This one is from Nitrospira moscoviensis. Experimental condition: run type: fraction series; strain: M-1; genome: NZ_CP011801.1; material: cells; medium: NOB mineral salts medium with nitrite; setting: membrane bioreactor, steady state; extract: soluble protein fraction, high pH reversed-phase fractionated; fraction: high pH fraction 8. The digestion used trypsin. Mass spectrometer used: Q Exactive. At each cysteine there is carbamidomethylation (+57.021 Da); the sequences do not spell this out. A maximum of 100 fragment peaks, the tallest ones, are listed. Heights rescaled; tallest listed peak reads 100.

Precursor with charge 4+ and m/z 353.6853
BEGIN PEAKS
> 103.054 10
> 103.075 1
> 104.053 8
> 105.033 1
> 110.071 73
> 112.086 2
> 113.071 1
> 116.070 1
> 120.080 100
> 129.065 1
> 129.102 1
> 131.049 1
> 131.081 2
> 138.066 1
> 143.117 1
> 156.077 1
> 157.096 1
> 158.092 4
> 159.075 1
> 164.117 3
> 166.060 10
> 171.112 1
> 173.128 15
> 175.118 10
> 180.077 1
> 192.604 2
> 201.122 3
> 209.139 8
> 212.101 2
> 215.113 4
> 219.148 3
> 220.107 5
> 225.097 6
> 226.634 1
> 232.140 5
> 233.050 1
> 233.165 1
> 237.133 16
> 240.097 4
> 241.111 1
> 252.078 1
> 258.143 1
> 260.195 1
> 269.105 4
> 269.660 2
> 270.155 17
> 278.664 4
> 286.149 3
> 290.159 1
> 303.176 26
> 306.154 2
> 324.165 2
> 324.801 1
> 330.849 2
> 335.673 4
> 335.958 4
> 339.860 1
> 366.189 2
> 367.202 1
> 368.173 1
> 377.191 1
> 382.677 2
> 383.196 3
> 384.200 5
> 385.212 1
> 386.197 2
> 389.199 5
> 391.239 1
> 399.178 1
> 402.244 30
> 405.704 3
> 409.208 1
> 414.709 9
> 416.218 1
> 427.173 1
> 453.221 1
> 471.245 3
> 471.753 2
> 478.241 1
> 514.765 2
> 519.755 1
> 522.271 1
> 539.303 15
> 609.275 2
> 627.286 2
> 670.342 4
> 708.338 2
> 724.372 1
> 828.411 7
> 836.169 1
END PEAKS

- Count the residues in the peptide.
  Peptide length = 13 residues.

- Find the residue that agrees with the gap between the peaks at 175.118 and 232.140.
  The gap amounts to 57.022; the matching residue is glycine (G) at residue mass 57.021.

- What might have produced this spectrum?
  FVHSLGTMHVAGR (prob. 0.99)

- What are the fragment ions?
  120.080,immonium F
110.071,immonium H
402.244,y4
303.176,y3
270.155,y5(2+)
237.133,int. VH
539.303,y5
173.128,int. SL-28
175.118,y1
414.709,y8(2+)
104.053,immonium M
209.139,int. VH-28
828.411,y8
225.097,int. HS
389.199,y11(3+)
232.140,y2
384.200,b3
335.673,y6(2+)
158.092,y1-17
670.342,y6
269.105,int. MH
215.113,y2-17
405.704,y8-18(2+)
201.122,int. SL
219.148,a2
471.245,precursor(3+)
286.149,y3-17
324.165,int. VHS
386.197,y7(2+)
514.765,y10(2+)
366.189,b3-18
112.086,immonium R-17
306.154,int. VHS-18
131.081,int. GT-28
192.604,b3(2+)
377.191,y7-18(2+)
159.075,int. GT
724.372,b7-18
368.173,int. MHV
129.065,int. AG
241.111,int. MH-28
143.117,int. LG-28
427.173,int. GTMH
522.271,y5-17
453.221,b4-18
171.112,int. LG
258.143,int. SLG

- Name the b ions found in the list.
  b3.

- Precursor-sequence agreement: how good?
  The theoretical value, m/z 353.6870, yields a relative error of -4.9 ppm.

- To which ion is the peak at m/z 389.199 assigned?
  m/z 389.199 = y11(3+); the last 11 residues (HSLGTMHVAGR), charge 3+.